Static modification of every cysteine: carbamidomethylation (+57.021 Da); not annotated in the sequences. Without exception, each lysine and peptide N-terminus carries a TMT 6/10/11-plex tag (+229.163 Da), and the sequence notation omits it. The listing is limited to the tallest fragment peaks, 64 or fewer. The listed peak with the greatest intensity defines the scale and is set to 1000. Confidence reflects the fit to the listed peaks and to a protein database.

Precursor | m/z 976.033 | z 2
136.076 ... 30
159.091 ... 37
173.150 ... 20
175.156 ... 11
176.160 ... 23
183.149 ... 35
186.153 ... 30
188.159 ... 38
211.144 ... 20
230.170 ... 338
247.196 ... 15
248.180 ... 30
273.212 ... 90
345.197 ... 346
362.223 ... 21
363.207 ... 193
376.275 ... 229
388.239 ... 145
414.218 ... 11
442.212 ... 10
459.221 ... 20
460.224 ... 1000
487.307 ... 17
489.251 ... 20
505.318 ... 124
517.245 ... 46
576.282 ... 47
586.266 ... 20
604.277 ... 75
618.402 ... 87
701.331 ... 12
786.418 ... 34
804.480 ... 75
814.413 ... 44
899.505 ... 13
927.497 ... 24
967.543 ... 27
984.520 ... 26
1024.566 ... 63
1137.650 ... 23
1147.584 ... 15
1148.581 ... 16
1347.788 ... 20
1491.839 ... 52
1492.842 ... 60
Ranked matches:
1) DN(deam)GSPILGYWLEK	0.99
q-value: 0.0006
Protein: Titin (Ttn, A2ASS6)
Position in protein: 16717-16729
Neutral mass: 1950.051 Da
Ions assigned:
136.076 ... 30 [imm. Y]
159.091 ... 37 [imm. W]
173.150 ... 20 [?]
175.156 ... 11 [?]
176.160 ... 23 [?]
183.149 ... 35 [internal-PI-CO]
186.153 ... 30 [?]
188.159 ... 38 [?]
211.144 ... 20 [internal-PI]
230.170 ... 338 [tag ion]
247.196 ... 15 [?]
248.180 ... 30 [?]
273.212 ... 90 [?]
345.197 ... 346 [b1]
362.223 ... 21 [?]
363.207 ... 193 [?]
376.275 ... 229 [y1]
388.239 ... 145 [?]
414.218 ... 11 [?]
442.212 ... 10 [b2-H2O]
459.221 ... 20 [?]
460.224 ... 1000 [b2]
487.307 ... 17 [y2-H2O]
489.251 ... 20 [a3]
505.318 ... 124 [y2]
517.245 ... 46 [b3]
576.282 ... 47 [a4]
586.266 ... 20 [b4-H2O]
604.277 ... 75 [b4]
618.402 ... 87 [y3]
701.331 ... 12 [b5]
786.418 ... 34 [a6]
804.480 ... 75 [y4]
814.413 ... 44 [b6]
899.505 ... 13 [a7]
927.497 ... 24 [b7]
967.543 ... 27 [y5]
984.520 ... 26 [b8]
1024.566 ... 63 [y6]
1137.650 ... 23 [y7]
1147.584 ... 15 [b9]
1148.581 ... 16 [b9 isotope]
1347.788 ... 20 [y9]
1491.839 ... 52 [y11]
1492.842 ... 60 [y11 isotope]

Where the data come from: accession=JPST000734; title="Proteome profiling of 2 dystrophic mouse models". Sample from Mus musculus. The sample: strain: C57BL/6 background; material: tibialis anterior muscle; health: mixed: healthy and Duchenne muscular dystrophy models; time: 16 weeks of age; multiplexed genotypes: wild type, mdx, mdx52 (3 mice each); fraction: IEF fraction 07. Peptides were generated by digestion with trypsin. Fragmentation by HCD; spectra measured on Q Exactive.